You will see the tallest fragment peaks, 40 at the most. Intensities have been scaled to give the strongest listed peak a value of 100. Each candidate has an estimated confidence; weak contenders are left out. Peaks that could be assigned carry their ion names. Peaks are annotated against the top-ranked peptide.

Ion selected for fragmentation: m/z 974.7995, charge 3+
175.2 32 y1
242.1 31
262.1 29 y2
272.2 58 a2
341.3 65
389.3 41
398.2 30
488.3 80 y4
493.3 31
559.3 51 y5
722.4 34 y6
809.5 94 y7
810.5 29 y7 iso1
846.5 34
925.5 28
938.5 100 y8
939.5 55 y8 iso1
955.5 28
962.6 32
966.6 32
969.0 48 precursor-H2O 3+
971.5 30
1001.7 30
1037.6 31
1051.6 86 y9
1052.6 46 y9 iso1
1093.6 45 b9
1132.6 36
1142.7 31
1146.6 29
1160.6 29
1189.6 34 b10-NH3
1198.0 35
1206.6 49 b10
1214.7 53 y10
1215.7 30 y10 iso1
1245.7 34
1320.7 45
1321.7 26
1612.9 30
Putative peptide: WIEENNHAVISNGPFYLESYAPESR
Estimated probability: 90%
Runners-up: none close
Modified residues: none; Calculated monoisotopic mass: 2921.3620 Da; Precursor error: +5.0 ppm; Explained intensity: 56%; Backbone bonds with an ion: 11 of 24; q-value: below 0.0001; Protein match: Solute binding protein-like protein (Nmar_0618, A9A385); Protein positions: 627-651; Taxon: Nitrosopumilus maritimus; Precursor neutral mass: 2921.377 Da; Residues the ladder does not order: W1-V9, S11-F15, P22-E23

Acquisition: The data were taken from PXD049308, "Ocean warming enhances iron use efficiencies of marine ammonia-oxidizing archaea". The sample was prepared from Nitrosopumilus maritimus SCM1. Sample details: strain: SCM1; material: whole cells; medium: trace metal clean medium with 1 mM ammonia. Digestion enzyme: trypsin. Mass spectrometer used: Orbitrap Fusion. Fragment m/z values are accurate only to about 0.5.